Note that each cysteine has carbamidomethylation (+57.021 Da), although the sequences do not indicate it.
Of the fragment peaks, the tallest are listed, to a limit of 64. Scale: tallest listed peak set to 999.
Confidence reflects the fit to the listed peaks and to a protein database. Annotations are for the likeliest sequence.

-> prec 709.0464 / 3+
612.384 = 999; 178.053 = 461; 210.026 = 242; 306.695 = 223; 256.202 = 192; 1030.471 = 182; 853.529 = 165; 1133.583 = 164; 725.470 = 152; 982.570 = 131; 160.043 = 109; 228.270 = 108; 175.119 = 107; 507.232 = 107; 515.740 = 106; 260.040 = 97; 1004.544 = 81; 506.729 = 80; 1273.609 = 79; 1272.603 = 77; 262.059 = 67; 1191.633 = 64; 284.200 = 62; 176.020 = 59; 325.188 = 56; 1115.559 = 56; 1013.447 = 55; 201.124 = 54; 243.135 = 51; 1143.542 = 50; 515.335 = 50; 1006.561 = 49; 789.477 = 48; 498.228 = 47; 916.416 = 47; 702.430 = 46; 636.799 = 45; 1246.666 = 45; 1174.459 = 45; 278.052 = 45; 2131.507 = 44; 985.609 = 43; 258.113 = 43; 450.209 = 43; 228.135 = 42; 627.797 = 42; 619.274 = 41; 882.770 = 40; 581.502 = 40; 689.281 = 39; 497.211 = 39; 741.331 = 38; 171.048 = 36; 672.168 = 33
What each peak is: 175.119 is y1 +R; 515.335 is y5; 612.384 is y6 +P; 306.695 is y6++; 725.470 is y7 +L; 853.529 is y8 +Q; 982.570 is y9 +E; 916.416 is b8; 1030.471 is b9 +N; 515.740 is b9++; 1143.542 is b10 +I; 1272.603 is b11 +E; 636.799 is b11++; 497.211 is b4-NH3; 741.331 is b6-NH3; 450.209 is b8-NH3++; 1013.447 is b9-NH3; 506.729 is b9-H2O++; 507.232 is b9-NH3++; 627.797 is b11-H2O++; 1115.559 is a10; 228.135 is internal-NI; 243.135 is internal-IE; 284.200 is internal-GLL; 325.188 is internal-LPGG; 1273.609 is b11 M+1
Hits:
#1 QDNRPFASNIEQLPGGLLR (confidence 90%)
Mods: none; Chemical formula: C92H149N29O29; Theoretical neutral mass: 2124.1076 Da; Share of listed intensity explained: 56%; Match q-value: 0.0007

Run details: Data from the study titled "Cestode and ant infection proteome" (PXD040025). Sample from Temnothorax nylanderi. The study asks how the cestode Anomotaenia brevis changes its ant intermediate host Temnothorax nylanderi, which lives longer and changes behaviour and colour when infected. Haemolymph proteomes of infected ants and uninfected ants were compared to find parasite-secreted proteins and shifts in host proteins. Haemolymph in ammonium bicarbonate, reduced (DTT), alkylated (iodoacetamide), LysC/trypsin digested, C18 StageTip; nanoLC 50 cm C18, 90 min gradient, Orbitrap Exploris 480 Top20 DDA with HCD. Digestion enzyme: trypsin. How were the ions fragmented? By HCD.